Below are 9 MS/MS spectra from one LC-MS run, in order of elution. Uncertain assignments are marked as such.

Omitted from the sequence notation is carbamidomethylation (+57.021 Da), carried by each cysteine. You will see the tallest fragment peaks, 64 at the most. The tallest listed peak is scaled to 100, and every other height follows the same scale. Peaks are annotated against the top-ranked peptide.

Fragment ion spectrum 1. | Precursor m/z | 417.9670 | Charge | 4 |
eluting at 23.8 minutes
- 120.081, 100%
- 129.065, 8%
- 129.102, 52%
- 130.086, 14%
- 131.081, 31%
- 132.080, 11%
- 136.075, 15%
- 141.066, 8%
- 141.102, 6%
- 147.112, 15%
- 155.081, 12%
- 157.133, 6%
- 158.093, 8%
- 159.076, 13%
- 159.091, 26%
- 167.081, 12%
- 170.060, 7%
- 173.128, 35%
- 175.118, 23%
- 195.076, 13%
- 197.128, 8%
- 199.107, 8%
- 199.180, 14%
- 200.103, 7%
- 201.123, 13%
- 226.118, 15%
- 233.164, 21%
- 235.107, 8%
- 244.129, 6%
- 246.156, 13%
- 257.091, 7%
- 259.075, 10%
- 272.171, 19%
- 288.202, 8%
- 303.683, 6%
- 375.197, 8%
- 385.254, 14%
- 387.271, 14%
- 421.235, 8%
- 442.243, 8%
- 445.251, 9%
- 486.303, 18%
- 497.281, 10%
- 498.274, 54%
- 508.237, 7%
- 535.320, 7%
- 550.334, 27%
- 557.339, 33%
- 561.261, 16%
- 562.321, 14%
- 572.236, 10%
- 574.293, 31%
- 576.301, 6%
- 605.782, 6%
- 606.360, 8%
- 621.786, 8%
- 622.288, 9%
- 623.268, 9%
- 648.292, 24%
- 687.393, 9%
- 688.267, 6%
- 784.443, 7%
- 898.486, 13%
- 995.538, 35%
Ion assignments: 175.118 -> y1 | 288.202 -> y2 | 387.271 -> y3 | 550.334 -> y4 | 687.393 -> y5 | 784.443 -> y6 | 421.235 -> y7^2+ | 898.486 -> y8 | 995.538 -> y9 | 498.274 -> y9^2+ | 562.321 -> y10^2+ | 159.076 -> b2 | 158.093 -> y1-17 | 141.066 -> b2-18 | 131.081 -> a2 | 136.075 -> immonium Y
Top candidate: ASGTNDKPGGPHYVLR
Posterior probability: 0.99
Explained intensity: 28%
Protein's organism: Sparus aurata

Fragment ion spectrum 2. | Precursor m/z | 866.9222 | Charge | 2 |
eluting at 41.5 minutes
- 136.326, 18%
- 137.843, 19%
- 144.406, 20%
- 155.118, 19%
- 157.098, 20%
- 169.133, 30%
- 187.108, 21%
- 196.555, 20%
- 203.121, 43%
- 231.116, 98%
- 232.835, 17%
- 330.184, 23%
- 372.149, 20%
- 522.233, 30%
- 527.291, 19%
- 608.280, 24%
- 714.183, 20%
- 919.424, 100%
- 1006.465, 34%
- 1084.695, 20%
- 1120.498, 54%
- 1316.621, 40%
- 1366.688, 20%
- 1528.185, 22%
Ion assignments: 522.233 -> y4 | 919.424 -> y9 | 1006.465 -> y10 | 1120.498 -> y11 | 1316.621 -> y13 | 231.116 -> b2 | 330.184 -> b3 | 203.121 -> a2 | 187.108 -> VS internal
Top candidate: VMVSPVNSPGATASCQK
Posterior probability: 0.90
Explained intensity: 59%
Protein's organism: Sparus aurata

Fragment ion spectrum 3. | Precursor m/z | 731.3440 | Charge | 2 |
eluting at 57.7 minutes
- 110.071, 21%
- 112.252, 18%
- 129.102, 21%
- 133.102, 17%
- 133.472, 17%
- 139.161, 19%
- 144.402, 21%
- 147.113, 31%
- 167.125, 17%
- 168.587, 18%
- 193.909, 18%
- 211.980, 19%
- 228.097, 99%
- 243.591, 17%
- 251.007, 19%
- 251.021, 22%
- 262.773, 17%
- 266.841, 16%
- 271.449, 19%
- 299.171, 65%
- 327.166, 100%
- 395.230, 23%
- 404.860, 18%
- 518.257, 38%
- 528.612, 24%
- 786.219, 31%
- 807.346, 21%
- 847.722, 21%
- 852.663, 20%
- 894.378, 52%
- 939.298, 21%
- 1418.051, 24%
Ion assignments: 147.113 -> y1 | 518.257 -> y5 | 807.346 -> y8 | 894.378 -> y9 | 228.097 -> b2 | 327.166 -> b3 | 129.102 -> y1-18 | 299.171 -> a3
Top candidate: [+42.0106]-ANVLQSSSDGQADK
Posterior probability: 0.90
Explained intensity: 47%
Protein's organism: Sparus aurata

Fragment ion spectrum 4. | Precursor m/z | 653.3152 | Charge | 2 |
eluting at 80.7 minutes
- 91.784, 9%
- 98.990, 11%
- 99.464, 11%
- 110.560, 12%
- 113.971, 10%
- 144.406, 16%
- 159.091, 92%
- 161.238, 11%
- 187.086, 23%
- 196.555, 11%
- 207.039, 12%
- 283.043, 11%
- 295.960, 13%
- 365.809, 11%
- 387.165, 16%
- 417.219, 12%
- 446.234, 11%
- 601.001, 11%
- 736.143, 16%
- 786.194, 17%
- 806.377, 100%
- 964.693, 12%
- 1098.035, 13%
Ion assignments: 417.219 -> y4 | 806.377 -> y7 | 387.165 -> b3 | 159.091 -> immonium W
Top candidate: EAWLPYEAGNR
Posterior probability: 0.90
Explained intensity: 48%
Protein's organism: Sparus aurata

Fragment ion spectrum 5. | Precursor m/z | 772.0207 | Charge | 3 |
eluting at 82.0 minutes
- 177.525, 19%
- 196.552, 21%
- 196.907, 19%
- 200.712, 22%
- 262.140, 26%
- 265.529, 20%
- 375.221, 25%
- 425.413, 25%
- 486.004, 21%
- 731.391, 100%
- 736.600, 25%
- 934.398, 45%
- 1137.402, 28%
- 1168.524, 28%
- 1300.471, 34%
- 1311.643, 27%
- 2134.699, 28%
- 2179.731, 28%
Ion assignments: 262.140 -> y2 | 375.221 -> y3 | 731.391 -> y7 | 1168.524 -> y11 | 934.398 -> y18^2+
Top candidate: LGIYGDMGTHTCGGYPGTTLDK
Posterior probability: 0.60

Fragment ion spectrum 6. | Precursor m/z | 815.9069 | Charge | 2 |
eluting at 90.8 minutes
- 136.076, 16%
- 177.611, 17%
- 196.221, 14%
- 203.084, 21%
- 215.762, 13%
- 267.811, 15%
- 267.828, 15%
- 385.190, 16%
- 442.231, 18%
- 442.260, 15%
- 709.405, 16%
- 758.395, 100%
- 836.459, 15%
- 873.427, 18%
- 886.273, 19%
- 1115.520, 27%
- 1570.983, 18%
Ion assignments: 1115.520 -> y10 | 203.084 -> b2 | 758.395 -> b7 | 873.427 -> b8 | 385.190 -> b4-18
Top candidate: MAISINQDPMGIQGR
Posterior probability: 0.90
Explained intensity: 49%
Protein's organism: Sparus aurata

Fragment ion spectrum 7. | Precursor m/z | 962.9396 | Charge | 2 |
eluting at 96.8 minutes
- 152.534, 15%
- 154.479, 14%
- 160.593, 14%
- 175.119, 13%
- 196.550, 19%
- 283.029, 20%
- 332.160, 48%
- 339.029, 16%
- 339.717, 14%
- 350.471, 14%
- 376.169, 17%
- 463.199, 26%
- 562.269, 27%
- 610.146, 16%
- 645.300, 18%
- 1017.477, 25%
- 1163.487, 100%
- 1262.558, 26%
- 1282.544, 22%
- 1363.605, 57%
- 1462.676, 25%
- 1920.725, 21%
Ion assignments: 175.119 -> y1 | 1163.487 -> y10 | 1262.558 -> y11 | 1363.605 -> y12 | 1462.676 -> y13 | 332.160 -> b3 | 463.199 -> b4 | 562.269 -> b5 | 645.300 -> b6-18 | 376.169 -> PFM internal
Top candidate: SPFMVTVGEACNPSLCR
Posterior probability: 0.90
Explained intensity: 63%
Protein's organism: Sparus aurata

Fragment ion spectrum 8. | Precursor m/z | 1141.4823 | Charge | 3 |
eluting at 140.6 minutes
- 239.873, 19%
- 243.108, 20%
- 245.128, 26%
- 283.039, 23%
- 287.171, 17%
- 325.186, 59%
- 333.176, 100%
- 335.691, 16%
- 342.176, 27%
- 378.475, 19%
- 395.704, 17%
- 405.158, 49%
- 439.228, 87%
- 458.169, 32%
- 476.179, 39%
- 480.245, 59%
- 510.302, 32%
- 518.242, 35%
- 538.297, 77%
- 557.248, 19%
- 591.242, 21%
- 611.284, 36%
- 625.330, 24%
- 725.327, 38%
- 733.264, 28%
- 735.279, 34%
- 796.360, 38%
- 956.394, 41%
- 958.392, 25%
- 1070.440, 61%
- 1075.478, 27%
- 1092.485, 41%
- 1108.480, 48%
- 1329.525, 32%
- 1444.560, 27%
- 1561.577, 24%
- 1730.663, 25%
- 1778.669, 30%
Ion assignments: 333.176 -> y3 | 480.245 -> y4 | 611.284 -> y5 | 725.327 -> y6 | 796.360 -> y7 | 956.394 -> y8 | 1070.440 -> y9 | 1329.525 -> y11 | 1444.560 -> y12 | 476.179 -> b5 | 735.279 -> b7 | 1092.485 -> b10 | 458.169 -> b5-18 | 243.108 -> QN internal | 245.128 -> PF internal | 325.186 -> PVQ internal | 342.176 -> VQN internal | 405.158 -> CPF internal | 439.228 -> PVQN internal | 518.242 -> CPFI internal | 538.297 -> PVQNV internal | 625.330 -> PVQNVS internal
Top candidate: TGAMDVCPFIPVQNVSM[+15.9949]DDCVNCANMFGEK
Posterior probability: 0.90
Explained intensity: 72%
Protein's organism: Sparus aurata

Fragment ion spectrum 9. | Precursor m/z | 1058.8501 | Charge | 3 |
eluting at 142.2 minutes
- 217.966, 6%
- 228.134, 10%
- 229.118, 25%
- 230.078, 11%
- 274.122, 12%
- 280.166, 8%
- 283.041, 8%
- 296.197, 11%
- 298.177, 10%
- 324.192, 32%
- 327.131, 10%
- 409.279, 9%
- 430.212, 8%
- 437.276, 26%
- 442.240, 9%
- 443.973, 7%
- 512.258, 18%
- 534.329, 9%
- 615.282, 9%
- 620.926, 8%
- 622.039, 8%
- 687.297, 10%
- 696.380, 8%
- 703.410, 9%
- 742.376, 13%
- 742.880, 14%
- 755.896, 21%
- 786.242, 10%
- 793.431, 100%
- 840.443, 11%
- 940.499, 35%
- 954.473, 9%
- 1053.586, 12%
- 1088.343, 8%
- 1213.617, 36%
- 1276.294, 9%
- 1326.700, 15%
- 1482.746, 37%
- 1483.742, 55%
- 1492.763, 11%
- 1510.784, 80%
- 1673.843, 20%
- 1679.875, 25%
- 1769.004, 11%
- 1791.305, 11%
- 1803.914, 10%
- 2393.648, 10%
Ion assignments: 512.258 -> y4 | 696.380 -> y6 | 793.431 -> y7 | 940.499 -> y8 | 1053.586 -> y9 | 1213.617 -> y10 | 1326.700 -> y11 | 1510.784 -> y13 | 755.896 -> y13^2+ | 1673.843 -> y14 | 229.118 -> b2 | 687.297 -> b7 | 1492.763 -> y13-18 | 228.134 -> IN internal | 230.078 -> ND internal | 274.122 -> LC internal | 280.166 -> PSL-18 internal | 298.177 -> PSL internal
Top candidate: IDASANDINLSMQGAYPSLCLFPALHAER
Posterior probability: 0.90
Explained intensity: 52%
Protein's organism: Sparus aurata

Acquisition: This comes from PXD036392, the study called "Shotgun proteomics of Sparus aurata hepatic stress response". Sample from Sparus aurata. Sample details: material: liver; trial: net handling; time: 45 days. Digestion: trypsin. Source instrument: Q Exactive.